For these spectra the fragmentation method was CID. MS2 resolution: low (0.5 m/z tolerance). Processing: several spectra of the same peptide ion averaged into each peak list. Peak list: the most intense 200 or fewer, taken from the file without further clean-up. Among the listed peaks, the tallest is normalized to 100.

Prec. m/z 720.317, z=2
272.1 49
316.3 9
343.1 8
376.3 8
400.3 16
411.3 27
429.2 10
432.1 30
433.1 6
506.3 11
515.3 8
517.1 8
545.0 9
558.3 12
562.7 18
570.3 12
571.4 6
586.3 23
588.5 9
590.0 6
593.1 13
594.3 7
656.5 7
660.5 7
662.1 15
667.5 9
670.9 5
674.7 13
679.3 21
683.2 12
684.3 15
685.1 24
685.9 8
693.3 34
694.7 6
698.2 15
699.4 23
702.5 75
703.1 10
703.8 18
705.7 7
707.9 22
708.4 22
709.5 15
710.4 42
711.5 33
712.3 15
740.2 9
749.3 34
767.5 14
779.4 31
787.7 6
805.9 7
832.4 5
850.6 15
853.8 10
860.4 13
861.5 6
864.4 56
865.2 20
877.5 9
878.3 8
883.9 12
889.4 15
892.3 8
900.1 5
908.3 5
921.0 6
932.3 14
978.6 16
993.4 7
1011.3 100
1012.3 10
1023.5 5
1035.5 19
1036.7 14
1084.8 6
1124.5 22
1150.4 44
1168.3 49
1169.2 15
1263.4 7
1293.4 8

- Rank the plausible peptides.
  EWIFDSM[+15.9949]DGAPR, 99%

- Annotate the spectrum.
  272.1: y2 | 343.1: y3 | 400.3: y4 | 515.3: y5 | 662.1: y6 | 749.3: y7 | 864.4: y8 | 1011.3: y9 | 506.3: y9++ | 1124.5: y10 | 562.7: y10++ | 316.3: b2 | 429.2: b3 | 1168.3: b10 | 993.4: y9-H2O | 1293.4: y11-NH3 | 411.3: b3-H2O | 558.3: b4-H2O | 1150.4: b10-H2O | 1012.3: y9 M+1 | 1169.2: b10 M+1

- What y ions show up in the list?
  y2, y3, y4, y5, y6, y7, y8, y9 and y10.

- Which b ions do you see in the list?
  b2, b3 and b10.

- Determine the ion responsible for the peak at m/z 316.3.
  Ion b2 is the peak at m/z 316.3: the first 2 residues (EW), charge 1+.

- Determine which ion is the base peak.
  m/z 1011.3 is due to y9, that is, the last 9 residues (FDSMDGAPR), charge 1+.